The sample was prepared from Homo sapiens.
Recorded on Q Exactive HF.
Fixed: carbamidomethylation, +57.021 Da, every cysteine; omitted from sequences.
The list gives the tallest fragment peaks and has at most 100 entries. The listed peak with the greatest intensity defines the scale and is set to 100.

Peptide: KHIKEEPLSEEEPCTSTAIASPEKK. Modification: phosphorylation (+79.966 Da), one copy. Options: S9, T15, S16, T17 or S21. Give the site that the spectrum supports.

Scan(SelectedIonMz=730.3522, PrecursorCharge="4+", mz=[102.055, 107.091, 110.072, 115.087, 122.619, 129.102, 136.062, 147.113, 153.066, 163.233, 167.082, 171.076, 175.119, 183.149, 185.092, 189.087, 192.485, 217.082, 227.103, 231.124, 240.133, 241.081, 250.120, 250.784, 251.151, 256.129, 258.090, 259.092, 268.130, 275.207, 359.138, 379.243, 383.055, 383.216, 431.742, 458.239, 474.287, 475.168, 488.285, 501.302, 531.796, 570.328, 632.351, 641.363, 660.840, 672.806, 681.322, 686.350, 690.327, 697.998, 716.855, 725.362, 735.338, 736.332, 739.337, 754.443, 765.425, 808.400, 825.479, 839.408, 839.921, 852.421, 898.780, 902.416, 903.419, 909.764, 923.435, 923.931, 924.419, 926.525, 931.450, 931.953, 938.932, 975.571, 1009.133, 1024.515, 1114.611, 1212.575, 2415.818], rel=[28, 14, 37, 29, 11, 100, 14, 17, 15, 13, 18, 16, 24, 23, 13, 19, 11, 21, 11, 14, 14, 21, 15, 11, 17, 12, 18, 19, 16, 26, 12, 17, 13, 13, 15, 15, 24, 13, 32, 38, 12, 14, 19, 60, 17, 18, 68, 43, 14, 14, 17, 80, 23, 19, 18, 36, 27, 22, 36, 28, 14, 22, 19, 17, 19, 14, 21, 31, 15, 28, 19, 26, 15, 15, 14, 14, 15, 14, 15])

The modification must be on S21, not on T17, to fit y6 at 739.337 and y7 at 852.421. y6 at 739.337, y7 at 852.421 and y9 at 1024.515 can be matched with the modification on S21, but not with it on S16. y6 at 739.337, y7 at 852.421 and y9 at 1024.515 can be matched with the modification on S21, but not with it on T15. Localized to S21: KHIKEEPLSEEEPCTSTAIAS[+79.9663]PEKK.

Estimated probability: 99%
Explained peaks: 102.055 = imm E, 110.072 = imm H, 129.102 = y1-H2O, 147.113 = y1, 171.076 = internal TS-H2O, 189.087 = internal TS, 217.082 = internal SE, 227.103 = internal EP, 241.081 = internal EE-H2O, 251.151 = y4^2+, 258.090 = internal PC, 259.092 = internal EE, 275.207 = y2, 359.138 = internal PCT, 379.243 = b3, 383.216 = b6^2+, 431.742 = b7^2+, 475.168 = internal SEEE, 488.285 = b8^2+, 501.302 = y4, 531.796 = b9^2+, 570.328 = y5-H3PO4, 641.363 = y6-H3PO4, 660.840 = b11^2+, 686.350 = y13-H3PO4^2+, 716.855 = b12-NH3^2+, 725.362 = b12^2+, 735.338 = y13^2+, 739.337 = y6, 754.443 = y7-H3PO4, 765.425 = b6, 825.479 = y8-H3PO4, 852.421 = y7, 926.525 = y9-H3PO4, 938.932 = b16-H2O^2+, 975.571 = b8, 1024.515 = y9, 1114.611 = y11-H3PO4, 1212.575 = y11